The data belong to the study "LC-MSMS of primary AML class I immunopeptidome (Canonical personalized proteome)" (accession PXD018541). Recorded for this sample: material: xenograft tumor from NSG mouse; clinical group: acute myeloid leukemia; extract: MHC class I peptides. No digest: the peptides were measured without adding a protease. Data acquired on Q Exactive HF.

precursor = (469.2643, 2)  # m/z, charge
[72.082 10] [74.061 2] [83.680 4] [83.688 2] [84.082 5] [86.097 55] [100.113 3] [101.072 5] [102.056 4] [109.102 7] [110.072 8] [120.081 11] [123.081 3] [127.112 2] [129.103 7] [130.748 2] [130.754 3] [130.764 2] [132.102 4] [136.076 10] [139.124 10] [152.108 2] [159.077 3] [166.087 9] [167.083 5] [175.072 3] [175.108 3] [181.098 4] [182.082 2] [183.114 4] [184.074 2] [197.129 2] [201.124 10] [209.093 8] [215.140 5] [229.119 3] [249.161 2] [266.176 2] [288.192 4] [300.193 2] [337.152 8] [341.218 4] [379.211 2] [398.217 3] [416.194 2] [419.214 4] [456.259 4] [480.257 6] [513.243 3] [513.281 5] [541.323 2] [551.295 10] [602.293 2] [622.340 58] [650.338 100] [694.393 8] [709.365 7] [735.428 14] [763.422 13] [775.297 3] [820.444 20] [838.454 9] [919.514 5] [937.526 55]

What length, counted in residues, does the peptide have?
Number of residues: 9.

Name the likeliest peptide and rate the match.
GRIEGHIGV (98%)

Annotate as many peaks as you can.
650.338 b6+
622.340 a6+
937.526 p+
86.097 imm(L/I)
820.444 b8+
735.428 a7+
763.422 b7+
72.082 imm(V)
110.072 imm(H)
513.281 b5+
288.192 y3+
456.259 b4+
102.056 imm(E)
175.108 y2+

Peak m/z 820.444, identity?
The ion observed at m/z 820.444 is b8+. It represents the first 8 residues (GRIEGHIG), charge 1+.

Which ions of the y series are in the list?
y2 and y3.